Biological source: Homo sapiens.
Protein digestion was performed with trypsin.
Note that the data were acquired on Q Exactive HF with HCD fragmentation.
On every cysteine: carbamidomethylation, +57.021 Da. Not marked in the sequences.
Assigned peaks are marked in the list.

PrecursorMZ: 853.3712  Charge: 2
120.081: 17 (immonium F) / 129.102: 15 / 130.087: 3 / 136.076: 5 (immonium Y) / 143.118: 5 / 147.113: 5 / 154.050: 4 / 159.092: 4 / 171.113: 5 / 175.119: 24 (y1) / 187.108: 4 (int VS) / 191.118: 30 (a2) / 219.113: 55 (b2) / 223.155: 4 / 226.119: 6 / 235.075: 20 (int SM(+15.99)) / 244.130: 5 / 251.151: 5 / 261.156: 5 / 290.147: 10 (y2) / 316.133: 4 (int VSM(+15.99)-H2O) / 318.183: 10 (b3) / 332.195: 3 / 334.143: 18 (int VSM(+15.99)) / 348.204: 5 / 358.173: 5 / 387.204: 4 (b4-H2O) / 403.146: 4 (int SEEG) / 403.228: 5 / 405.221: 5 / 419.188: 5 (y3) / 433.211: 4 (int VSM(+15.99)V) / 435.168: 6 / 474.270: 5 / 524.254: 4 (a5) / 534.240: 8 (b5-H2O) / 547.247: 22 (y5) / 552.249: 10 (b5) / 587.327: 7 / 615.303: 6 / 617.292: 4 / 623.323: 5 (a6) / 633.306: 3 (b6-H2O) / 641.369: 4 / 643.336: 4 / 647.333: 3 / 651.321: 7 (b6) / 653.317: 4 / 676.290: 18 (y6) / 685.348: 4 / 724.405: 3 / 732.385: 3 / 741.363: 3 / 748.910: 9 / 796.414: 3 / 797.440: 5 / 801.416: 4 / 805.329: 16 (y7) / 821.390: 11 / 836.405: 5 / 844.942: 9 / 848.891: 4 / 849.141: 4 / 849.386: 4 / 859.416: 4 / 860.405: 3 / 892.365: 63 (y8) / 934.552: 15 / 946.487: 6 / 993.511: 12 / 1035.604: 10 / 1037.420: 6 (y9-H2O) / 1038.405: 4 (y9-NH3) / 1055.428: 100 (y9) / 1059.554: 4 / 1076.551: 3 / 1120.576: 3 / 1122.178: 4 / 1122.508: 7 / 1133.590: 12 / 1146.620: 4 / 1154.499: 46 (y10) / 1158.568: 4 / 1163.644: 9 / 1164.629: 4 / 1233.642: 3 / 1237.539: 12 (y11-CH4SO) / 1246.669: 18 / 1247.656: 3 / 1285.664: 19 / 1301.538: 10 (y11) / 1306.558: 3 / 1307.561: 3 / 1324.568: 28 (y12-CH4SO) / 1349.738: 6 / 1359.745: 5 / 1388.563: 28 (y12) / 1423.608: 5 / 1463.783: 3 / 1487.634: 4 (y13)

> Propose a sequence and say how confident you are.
{"AFVSM(+15.99)VYSEEGAEDR": "secure"}

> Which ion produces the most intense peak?
Assignment for m/z 1055.428: y9, i.e. the last 9 residues (YSEEGAEDR), charge 1+.